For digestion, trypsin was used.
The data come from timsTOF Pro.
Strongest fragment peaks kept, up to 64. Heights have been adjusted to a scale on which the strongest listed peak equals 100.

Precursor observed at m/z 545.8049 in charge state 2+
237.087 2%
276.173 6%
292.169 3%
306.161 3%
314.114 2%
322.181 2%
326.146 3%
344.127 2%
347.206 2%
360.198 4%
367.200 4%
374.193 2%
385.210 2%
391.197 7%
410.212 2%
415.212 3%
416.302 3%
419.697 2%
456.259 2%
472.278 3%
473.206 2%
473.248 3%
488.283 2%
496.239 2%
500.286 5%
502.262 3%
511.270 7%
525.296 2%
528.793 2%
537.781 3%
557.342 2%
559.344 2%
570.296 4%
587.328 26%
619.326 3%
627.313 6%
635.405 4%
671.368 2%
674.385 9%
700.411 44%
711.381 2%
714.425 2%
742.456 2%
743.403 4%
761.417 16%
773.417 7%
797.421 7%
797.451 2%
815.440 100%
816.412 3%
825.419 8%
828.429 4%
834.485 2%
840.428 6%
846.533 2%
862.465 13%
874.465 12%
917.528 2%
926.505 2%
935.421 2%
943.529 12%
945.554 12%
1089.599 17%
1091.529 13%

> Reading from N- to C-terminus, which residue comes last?
Arginine, i.e. R.

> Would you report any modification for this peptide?
No, none.

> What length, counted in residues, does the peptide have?
It has 9 residues.

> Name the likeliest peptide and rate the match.
FKDLNLGQR
How sure: 98%

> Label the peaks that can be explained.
{"360.20": "y3", "587.33": "y5", "700.41": "y6", "815.44": "y7", "943.53": "y8", "472.28": "y8++", "276.17": "b2", "391.20": "b3", "456.26": "y4-NH3", "570.30": "y5-NH3", "797.42": "y7-H2O", "926.51": "y8-NH3"}

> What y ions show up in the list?
y3, y5, y6, y7 and y8.

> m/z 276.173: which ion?
Ion: b2. m/z: 276.173. Corresponds to the first 2 residues (FK), charge 1+.

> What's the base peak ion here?
m/z 815.440 represents y7, namely the last 7 residues (DLNLGQR), charge 1+.